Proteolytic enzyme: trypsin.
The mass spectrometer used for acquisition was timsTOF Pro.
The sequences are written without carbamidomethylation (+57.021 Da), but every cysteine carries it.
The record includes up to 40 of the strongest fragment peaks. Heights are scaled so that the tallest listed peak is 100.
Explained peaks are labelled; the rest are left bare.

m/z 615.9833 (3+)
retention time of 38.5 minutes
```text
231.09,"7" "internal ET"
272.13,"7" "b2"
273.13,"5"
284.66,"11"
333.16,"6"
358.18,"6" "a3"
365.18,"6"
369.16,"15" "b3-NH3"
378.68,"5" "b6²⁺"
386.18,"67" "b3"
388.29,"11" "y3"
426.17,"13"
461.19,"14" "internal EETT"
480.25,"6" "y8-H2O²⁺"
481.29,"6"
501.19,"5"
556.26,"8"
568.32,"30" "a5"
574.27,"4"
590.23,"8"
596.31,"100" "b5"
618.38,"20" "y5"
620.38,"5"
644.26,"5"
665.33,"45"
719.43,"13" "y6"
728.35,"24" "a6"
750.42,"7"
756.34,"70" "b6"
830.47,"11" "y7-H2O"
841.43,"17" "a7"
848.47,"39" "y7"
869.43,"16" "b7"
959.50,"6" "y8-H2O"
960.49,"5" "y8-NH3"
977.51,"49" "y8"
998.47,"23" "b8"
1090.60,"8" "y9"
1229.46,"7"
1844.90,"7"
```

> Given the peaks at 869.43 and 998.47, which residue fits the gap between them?
That is a gap of 129.04, so it matches glutamate (E) (residue mass 129.04).

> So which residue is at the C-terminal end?
It is lysine (K).

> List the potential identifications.
DRNPLCLEETTEIKK
Reliability: 99%

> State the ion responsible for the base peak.
m/z 596.31 is labelled b5, which refers to the first 5 residues (DRNPL), charge 1+.

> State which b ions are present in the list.
b2, b3, b5, b6, b7 and b8.